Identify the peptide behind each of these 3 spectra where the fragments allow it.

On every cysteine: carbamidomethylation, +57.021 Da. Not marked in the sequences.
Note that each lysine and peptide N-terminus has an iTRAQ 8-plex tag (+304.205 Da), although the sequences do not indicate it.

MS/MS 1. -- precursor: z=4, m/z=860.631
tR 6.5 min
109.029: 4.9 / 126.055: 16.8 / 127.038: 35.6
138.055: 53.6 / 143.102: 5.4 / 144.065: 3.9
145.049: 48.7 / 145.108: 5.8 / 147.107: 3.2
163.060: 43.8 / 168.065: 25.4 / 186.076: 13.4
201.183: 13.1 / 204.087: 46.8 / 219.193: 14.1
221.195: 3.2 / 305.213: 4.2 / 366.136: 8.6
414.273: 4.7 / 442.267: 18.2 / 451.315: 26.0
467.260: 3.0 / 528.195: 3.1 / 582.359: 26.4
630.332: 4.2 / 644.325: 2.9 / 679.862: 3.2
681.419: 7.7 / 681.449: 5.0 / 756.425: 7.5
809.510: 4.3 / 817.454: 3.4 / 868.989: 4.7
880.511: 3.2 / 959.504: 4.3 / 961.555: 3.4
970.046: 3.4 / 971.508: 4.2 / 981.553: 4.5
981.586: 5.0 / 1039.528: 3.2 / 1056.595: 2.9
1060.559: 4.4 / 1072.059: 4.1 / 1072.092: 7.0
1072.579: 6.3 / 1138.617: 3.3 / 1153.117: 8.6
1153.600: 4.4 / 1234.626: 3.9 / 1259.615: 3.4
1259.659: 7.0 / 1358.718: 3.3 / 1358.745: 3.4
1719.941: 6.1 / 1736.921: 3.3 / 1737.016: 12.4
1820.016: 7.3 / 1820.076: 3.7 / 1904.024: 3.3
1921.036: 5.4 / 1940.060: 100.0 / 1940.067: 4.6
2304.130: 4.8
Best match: HSNITAQVMK, glycosylated (about 1703 Da of glycan, composition uncertain) (confidence 0.90)
Peak labels: 451.315 y1, 582.359 y2, 681.419 y3, 880.511 y5, 981.586 y6, 442.267 b1, 756.425 b4, 1056.595 b7, 1039.528 b7-17, 1138.617 b8-17, 414.273 a1, 138.055 ox HexNAc fragment, 144.065 ox HexNAc fragment, 168.065 ox HexNAc-2H2O, 186.076 ox HexNAc-H2O, 204.087 ox HexNAc, 366.136 ox HexHexNAc, 528.195 ox Hex2HexNAc, 868.989 Y0^2+, 1072.092 Y2^2+, 1153.117 Y3^2+, 1737.016 Y0, 1940.067 Y1, 305.213 cleaved tag, 1072.579 Y2^2+ 13C, 1153.600 Y3^2+ 13C

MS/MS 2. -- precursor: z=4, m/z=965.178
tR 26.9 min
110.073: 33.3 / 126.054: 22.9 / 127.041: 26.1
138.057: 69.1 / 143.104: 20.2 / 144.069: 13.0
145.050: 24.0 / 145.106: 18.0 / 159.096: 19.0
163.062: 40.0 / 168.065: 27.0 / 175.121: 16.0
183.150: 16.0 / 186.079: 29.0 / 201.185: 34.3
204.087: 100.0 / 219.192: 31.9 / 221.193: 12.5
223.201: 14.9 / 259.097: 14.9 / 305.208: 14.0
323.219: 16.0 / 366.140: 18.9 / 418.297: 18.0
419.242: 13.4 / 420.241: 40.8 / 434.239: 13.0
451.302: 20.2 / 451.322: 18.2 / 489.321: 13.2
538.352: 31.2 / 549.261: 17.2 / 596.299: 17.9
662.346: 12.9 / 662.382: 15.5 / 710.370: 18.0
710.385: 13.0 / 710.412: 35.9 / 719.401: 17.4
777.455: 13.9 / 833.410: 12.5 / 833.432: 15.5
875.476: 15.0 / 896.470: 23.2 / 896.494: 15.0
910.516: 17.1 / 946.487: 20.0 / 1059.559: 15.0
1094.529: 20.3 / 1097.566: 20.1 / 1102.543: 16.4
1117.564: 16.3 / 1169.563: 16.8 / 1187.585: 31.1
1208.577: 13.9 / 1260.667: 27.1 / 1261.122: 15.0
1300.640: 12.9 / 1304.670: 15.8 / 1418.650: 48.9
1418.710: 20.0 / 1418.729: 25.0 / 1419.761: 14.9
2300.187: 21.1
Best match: unassigned

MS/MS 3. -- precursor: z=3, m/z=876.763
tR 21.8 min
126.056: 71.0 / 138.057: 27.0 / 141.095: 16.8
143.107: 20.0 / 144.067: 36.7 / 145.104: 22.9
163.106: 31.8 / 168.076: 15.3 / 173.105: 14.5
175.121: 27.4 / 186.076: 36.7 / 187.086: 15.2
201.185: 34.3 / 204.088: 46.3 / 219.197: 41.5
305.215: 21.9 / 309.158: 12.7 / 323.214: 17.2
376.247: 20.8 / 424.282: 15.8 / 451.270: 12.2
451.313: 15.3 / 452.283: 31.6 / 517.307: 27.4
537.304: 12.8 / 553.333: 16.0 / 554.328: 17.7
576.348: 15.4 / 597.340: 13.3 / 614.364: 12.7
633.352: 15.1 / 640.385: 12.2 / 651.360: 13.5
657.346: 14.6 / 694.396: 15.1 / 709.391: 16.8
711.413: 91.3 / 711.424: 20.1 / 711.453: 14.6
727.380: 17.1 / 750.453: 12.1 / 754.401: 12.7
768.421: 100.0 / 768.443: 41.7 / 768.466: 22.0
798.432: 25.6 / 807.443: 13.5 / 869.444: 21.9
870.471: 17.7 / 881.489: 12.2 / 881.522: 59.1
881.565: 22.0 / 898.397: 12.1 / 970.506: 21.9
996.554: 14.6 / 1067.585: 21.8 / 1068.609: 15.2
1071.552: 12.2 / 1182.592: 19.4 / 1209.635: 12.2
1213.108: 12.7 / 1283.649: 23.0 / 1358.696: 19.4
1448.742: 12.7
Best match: FTSSAATTATDADIGPPGVVSR and O-linked sugar of composition HexNAc1 (+203.079 Da), position not fixed by the fragments (confidence 0.90)
Peak labels: 175.121 y1, 517.307 y5, 614.364 y6, 711.413 y7, 768.443 y8, 881.522 y9, 996.554 y10, 1067.585 y11, 1182.592 y12, 1283.649 y13, 452.283 b1, 553.333 b2, 640.385 b3, 727.380 b4, 798.432 b5, 869.444 b6, 970.506 b7, 1071.552 b8, 1358.696 b11, 597.340 y6-17, 694.396 y7-17, 750.453 y8-18, 633.352 y13-18^2+, 709.391 b4-18, 424.282 a1, 138.057 ox HexNAc fragment, 144.067 ox HexNAc fragment, 186.076 ox HexNAc-H2O, 204.088 ox HexNAc, 1213.108 Y0^2+, 309.158 int(GPPG), 537.304 int(PPGVVS), 305.215 cleaved tag

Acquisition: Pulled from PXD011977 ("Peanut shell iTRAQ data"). organism=Arachis hypogaea. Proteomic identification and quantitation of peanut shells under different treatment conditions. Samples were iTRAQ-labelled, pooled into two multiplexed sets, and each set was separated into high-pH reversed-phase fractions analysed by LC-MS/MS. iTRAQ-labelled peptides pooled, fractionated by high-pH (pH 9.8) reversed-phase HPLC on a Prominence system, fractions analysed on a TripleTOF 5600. Sample details: run type: fraction series; material: shell; extract: high-pH reversed-phase peptide fraction; itraq channels: mixed treatment conditions. The proteins were cleaved with trypsin. The data come from TripleTOF 5600.